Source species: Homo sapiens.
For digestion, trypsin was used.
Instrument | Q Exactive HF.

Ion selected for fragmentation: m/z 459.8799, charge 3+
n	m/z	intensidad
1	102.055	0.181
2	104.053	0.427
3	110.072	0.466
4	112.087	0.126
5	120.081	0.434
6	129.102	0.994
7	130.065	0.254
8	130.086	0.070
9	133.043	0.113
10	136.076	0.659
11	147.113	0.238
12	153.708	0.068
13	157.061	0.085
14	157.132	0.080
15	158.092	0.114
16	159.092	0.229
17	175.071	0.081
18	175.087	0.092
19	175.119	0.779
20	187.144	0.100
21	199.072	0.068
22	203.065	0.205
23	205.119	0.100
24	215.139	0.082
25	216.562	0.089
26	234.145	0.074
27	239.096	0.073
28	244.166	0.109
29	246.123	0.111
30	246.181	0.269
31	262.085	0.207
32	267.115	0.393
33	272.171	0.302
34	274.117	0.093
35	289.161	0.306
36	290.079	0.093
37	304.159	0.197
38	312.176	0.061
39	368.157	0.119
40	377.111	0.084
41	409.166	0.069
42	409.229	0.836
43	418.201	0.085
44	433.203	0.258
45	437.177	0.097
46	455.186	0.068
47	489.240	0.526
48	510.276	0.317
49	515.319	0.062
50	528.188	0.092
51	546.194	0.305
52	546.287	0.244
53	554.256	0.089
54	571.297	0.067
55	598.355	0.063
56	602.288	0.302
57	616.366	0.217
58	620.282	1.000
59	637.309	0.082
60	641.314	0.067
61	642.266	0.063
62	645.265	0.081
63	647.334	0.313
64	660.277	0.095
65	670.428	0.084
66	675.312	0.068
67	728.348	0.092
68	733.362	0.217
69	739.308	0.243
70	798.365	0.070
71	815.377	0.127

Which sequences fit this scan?
1. EQQC(+57.02)VIMAENR - 0.99

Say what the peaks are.
175.12 y1+ | 289.16 y2+ | 418.20 y3+ | 489.24 y4+ | 620.28 y5+ | 733.36 y6+ | 546.19 b4+ | 645.27 b5+ | 158.09 y1-NH3+ | 368.16 b3-H2O+ | 528.19 b4-H2O+ | 102.06 a1+ | 104.05 imm. M | 112.09 imm. R-NH3 | 133.04 imm. C(cam)

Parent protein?
Plasminogen (PLG, P00747), residues 70 to 80 (not unique: other genes encoding it, 1).

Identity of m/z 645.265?
That peak, m/z 645.265, is b5+: the first 5 residues (EQQCV), charge 1+.

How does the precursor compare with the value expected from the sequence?
From the calculated m/z, 459.8798, an error of +0.1 ppm follows.

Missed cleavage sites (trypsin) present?
There are none.